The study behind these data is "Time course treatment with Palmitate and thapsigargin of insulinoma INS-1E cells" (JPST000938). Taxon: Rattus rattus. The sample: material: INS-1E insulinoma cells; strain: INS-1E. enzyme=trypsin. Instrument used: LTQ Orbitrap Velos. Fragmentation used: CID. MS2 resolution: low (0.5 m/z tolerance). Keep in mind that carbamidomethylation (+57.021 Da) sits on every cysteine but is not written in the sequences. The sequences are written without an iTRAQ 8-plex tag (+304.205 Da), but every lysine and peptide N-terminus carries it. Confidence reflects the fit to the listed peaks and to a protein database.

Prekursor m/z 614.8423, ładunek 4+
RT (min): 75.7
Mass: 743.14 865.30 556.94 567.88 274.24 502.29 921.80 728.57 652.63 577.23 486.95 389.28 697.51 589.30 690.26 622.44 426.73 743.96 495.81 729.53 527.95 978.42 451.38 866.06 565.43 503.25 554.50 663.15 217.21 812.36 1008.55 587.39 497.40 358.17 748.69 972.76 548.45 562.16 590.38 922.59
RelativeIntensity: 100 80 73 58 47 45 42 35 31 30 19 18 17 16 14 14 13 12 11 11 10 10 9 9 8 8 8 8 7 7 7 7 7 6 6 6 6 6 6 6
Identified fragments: {"y2": 274.24, "y3": 389.28, "b2 2+": 426.73, "y8 2+": 486.95, "y4": 502.29, "y4 isotope": 503.25, "b4 2+": 556.94, "b6 2+": 663.15, "y6": 728.57, "y6 isotope": 729.53, "b7 2+": 743.14, "b9 2+": 865.30, "b10 2+": 921.80, "y8": 972.76, "b11 2+": 978.42}
Best match: DKPYPDCPFLLLDVR
Probability correct: 0.99
Mass error: +0.3 ppm; Intensity explained: 62%; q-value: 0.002; From protein: Centrosomal protein of 41 kDa (Cep41, Q4KM37); Order taken from the database: D1-K2, P3-Y4, P5-D6, P8-F9, V14-R15